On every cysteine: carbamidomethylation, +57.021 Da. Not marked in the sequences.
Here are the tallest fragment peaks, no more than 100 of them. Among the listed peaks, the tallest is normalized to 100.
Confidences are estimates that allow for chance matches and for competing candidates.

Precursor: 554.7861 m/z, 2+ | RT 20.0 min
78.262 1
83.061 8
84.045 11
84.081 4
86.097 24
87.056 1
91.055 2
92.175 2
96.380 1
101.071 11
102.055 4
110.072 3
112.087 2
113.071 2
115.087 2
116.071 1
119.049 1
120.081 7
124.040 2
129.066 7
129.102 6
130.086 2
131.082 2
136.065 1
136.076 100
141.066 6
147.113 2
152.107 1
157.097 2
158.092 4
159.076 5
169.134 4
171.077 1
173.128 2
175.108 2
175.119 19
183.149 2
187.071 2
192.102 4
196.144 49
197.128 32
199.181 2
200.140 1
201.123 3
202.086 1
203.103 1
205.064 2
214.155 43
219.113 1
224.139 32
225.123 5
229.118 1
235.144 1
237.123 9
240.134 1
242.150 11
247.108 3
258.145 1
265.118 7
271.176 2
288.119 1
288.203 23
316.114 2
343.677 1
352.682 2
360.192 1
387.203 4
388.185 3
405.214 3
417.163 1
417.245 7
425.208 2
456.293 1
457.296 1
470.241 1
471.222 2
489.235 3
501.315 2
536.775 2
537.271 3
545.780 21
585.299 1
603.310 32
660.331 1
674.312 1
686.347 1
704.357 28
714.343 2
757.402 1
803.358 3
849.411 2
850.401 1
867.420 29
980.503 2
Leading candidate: QLYTGEELR [confident, 99%]
Modifications: none | Precursor error: +1.5 ppm | Share of listed intensity explained: 72% | Stretches of unproven order: G5-E6
Peaks accounted for: 84.045 (imm E-H2O) | 86.097 (imm L/I) | 101.071 (a1) | 102.055 (imm E) | 112.087 (imm R-NH3) | 131.082 (int. TG-CO) | 136.076 (imm Y) | 141.066 (int. TG-H2O) | 158.092 (y1-NH3) | 159.076 (int. TG) | 175.119 (y1) | 187.071 (int. GE) | 214.155 (a2) | 224.139 (b2-H2O) | 225.123 (b2-NH3) | 237.123 (int. YT-CO) | 242.150 (b2) | 247.108 (int. YT-H2O) | 265.118 (int. YT) | 271.176 (y2-NH3) | 288.119 (int. TGE) | 288.203 (y2) | 316.114 (int. GEE) | 343.677 (y6-H2O^2) | 352.682 (y6^2) | 387.203 (b3-H2O) | 388.185 (b3-NH3) | 405.214 (b3) | 417.163 (int. TGEE) | 417.245 (y3) | 425.208 (y7-H2O^2) | 489.235 (b4-NH3) | 545.780 (parent-H2O^2) | 585.299 (y5-H2O) | 603.310 (y5) | 674.312 (b6-H2O) | 686.347 (y6-H2O) | 704.357 (y6) | 803.358 (b7-H2O) | 849.411 (y7-H2O) | 850.401 (y7-NH3) | 867.420 (y7) | 980.503 (y8)

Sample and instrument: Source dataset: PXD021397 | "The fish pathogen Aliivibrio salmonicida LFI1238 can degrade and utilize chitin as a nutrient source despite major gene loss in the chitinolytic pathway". The origin of the sample is Aliivibrio salmonicida LFI1238. The study tests whether the fish pathogen Aliivibrio salmonicida LFI1238 can degrade and use chitin despite gene decay in its chitinolytic pathway. Proteomics was done on cultures grown on beta-chitin as the sole carbon source, split into supernatant, cell pellet and substrate-bound fractions, to detect the chitinase and lytic polysaccharide monooxygenases. Recorded for this sample: strain: LFI1238; medium: minimal medium with 1% beta-chitin as sole carbon source; time: mid-exponential phase. Enzyme: trypsin. The measurements used Q Exactive as the mass spectrometer and HCD for fragmentation.